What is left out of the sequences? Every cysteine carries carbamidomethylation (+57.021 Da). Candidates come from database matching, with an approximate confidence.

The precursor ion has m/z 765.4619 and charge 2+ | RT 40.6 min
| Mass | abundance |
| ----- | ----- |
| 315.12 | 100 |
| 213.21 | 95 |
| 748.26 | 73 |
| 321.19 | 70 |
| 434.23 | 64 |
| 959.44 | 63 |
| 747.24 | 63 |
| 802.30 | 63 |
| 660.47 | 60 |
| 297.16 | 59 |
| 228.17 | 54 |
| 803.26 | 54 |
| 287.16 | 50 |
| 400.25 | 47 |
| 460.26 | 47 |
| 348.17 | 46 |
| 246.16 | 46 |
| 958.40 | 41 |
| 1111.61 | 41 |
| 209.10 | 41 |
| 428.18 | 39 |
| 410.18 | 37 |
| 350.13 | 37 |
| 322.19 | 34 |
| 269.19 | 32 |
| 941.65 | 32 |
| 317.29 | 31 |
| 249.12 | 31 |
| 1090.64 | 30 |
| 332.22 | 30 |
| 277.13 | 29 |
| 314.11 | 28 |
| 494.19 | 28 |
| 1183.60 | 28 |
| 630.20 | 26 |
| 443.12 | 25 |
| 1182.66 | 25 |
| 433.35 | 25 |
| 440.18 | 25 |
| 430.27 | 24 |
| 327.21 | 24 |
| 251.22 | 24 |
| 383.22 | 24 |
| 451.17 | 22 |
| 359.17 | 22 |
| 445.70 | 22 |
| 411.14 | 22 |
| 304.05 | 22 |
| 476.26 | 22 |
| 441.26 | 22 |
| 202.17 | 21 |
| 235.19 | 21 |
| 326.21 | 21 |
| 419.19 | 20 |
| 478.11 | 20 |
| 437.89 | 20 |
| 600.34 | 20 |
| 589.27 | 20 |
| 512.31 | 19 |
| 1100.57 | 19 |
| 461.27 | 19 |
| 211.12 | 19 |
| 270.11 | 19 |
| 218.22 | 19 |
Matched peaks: 246.16 -> y2, 317.29 -> y3, 430.27 -> y4, 600.34 -> y6, 400.25 -> y8(2+), 941.65 -> y10, 1111.61 -> y12, 1182.66 -> y13, 211.12 -> b2, 348.17 -> b3, 419.19 -> b4, 476.26 -> b5, 589.27 -> b6, 1100.57 -> b12, 228.17 -> y2-18, 660.47 -> b7 or y14(2+)
Candidate: PLHAGLAAQAGLLAVK, probability 0.99
Modified residues: none | Chemical formula: C70H120N20O18 | Cleavages seen: 10 of 15 | Protein match: Uncharacterized protein YxeQ (yxeQ, P54956) | Location: 200-215

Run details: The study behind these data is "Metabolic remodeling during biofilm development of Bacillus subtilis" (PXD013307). This sample is of Bacillus subtilis subsp. subtilis NCIB 3610 = ATCC 6051 = DSM 10 origin. Conditions of this sample: strain: NCIB 3610; material: pellicle biofilm cells; time: 28 h. Enzyme used for proteolysis: trypsin. Peptide fragmentation: HCD. Fragment tolerance: 0.5 m/z.